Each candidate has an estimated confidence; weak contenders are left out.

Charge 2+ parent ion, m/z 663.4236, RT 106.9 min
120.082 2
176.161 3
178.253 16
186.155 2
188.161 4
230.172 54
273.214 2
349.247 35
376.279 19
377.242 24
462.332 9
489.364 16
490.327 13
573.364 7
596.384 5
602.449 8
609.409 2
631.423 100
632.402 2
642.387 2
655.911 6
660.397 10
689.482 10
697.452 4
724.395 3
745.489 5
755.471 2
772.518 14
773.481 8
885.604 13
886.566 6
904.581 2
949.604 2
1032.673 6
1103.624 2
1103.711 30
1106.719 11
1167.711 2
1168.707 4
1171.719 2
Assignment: (tmt)-FLM(ox)SILK(tmt) [confident, 99%]
Modified residues: a TMT 6/10/11-plex tag on the N-terminus, oxidation on M3 and a TMT 6/10/11-plex tag on K7 | Molecular formula: C57[13C]8H110N10[15N]2O14S | Monoisotopic mass: 1324.8194 Da | Intensity explained: 75% | Species: Desulfitobacterium hafniense | Measured neutral mass: 1324.833 Da | Cleavage: one end was not made by the enzyme | Residues the ladder does not order: none
Explained peaks: 376.28 = y(1) +K(tmt); 489.36 = y(2) +L; 602.45 = y(3) +I; 689.48 = y(4) +S; 949.60 = y(6) +LM(ox); 377.24 = b(1) +(tmt)-F; 490.33 = b(2) +L; 724.40 = b(4) +M(ox)S; 772.52 = y(5)-CH4SO; 885.60 = y(6)-CH4SO; 573.36 = b(3)-CH4SO; 660.40 = b(4)-CH4SO; 773.48 = b(5)-CH4SO; 886.57 = b(6)-CH4SO; 349.25 = a(1); 462.33 = a(2); 631.42 = precursor-CH4SO++; 120.08 = F immonium; 230.17 = tag ion

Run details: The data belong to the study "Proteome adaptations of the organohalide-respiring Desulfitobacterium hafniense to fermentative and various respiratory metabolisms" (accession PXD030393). This sample is of Desulfitobacterium hafniense DCB-2 origin. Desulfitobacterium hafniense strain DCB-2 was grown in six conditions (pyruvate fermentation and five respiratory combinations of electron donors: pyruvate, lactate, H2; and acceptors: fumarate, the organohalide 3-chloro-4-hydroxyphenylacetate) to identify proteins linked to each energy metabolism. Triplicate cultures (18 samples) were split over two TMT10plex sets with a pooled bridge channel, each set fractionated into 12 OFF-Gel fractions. The sample: strain: DCB-2; material: cells; extract: OFF-Gel peptide fraction; fraction: 12. Peptides were produced with trypsin as the protease. Instrument: Orbitrap Fusion Lumos (fragmentation by HCD).